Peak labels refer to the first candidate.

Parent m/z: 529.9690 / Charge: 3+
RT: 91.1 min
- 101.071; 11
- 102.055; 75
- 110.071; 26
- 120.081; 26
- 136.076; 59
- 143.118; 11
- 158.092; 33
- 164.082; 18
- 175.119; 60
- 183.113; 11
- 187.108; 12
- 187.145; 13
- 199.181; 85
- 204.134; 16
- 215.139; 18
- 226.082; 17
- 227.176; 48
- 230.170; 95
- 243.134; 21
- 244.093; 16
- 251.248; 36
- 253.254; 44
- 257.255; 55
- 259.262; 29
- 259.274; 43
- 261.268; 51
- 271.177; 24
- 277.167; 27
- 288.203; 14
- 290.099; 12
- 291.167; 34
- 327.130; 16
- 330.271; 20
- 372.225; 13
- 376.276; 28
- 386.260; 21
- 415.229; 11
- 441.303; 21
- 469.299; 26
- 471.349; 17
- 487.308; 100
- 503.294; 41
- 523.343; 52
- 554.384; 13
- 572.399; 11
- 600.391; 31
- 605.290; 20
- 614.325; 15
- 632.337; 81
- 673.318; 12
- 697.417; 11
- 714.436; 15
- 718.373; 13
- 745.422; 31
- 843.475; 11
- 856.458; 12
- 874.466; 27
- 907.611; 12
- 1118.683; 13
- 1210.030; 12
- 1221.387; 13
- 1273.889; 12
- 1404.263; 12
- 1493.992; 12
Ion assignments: y1 175.12, y2 288.20, y4 503.29, y5 632.34, y6 745.42, y7 874.47, b2 487.31, b3 600.39, b4 714.44, b5 843.48, y1-NH3 158.09, y2-NH3 271.18, y3-NH3 372.23, y5-H2O 614.33, y7-H2O 856.46, b2-H2O 469.30, a1 102.06, a3 572.40, cleaved tag 230.17
Best hit: EK[TMT6plex]LNELENTLR
Confidence: 0.99
PTMs: a TMT 6/10/11-plex tag on K2 | Protein match: Myosin heavy chain (MGAL_10B062845, A0A8B6EPW8) | Residues the ladder does not order: E1-K2, N8-T9

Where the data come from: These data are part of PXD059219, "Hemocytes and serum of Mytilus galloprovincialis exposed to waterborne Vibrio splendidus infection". Source species: Mytilus galloprovincialis. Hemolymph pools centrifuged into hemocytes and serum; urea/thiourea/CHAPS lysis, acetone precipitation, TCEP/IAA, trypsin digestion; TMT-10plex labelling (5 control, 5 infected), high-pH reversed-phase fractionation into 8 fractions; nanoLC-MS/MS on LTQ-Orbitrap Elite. Experimental condition: run type: fraction series; material: hemocytes; tmt mix: 5 control and 5 Vibrio splendidus infected pools; fraction: high pH fraction 3. The digestion used trypsin. For these measurements the instrument was LTQ Orbitrap Elite.